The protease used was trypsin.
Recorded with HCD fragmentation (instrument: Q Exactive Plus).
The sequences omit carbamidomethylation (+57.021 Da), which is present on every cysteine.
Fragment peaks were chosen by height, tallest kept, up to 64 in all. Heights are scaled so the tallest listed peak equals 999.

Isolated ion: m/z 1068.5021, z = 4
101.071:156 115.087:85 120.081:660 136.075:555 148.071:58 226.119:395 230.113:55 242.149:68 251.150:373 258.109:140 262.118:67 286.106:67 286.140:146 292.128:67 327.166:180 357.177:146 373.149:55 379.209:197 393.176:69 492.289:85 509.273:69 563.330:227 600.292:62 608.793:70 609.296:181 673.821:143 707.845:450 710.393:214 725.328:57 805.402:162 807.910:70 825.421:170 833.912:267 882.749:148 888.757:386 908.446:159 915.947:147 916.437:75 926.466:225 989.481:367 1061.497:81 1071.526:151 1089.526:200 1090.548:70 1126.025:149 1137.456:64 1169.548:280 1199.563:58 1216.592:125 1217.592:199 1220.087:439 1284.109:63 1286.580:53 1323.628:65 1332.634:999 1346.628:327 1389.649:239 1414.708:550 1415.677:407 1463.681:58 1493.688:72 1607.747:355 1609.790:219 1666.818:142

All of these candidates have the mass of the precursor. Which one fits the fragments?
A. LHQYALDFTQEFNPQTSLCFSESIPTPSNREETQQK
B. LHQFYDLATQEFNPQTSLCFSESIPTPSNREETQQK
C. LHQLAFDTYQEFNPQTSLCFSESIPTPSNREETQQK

Candidate C. Match counts for b and y ions: 24 for A, 24 for B and 29 for C.

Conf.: 0.99
What each peak is:
1216.59,y10
608.79,y10++
1414.71,y12 +PT
707.85,y12++
807.91,y14++ +SI
915.95,y16++ +SE
989.48,y17++ +F
1126.03,y19++ +LC
1169.55,y20++ +S
1220.09,y21++ +T
1284.11,y22++ +Q
1332.63,y23++ +P
888.76,y23+++
1389.65,y24++ +N
1061.50,y27+++ +QEF
251.15,b2 +LH
379.21,b3 +Q
492.29,b4 +L
563.33,b5 +A
710.39,b6 +F
825.42,b7 +D
926.47,b8 +T
1089.53,b9 +Y
1217.59,b10 +Q
609.30,b10++
1346.63,b11 +E
673.82,b11++
1493.69,b12 +F
1607.75,b13 +N
1323.63,y23-H2O++
908.45,b8-H2O
1071.53,b9-H2O
1199.56,b10-H2O
600.29,b10-H2O++
226.12,internal-PQ
230.11,internal-QT
242.15,internal-QL
258.11,internal-QE
262.12,internal-FN
286.14,internal-TPS
292.13,internal-YQ
327.17,internal-PQT
393.18,internal-TYQ
101.07,imm Q
120.08,imm F
136.08,imm Y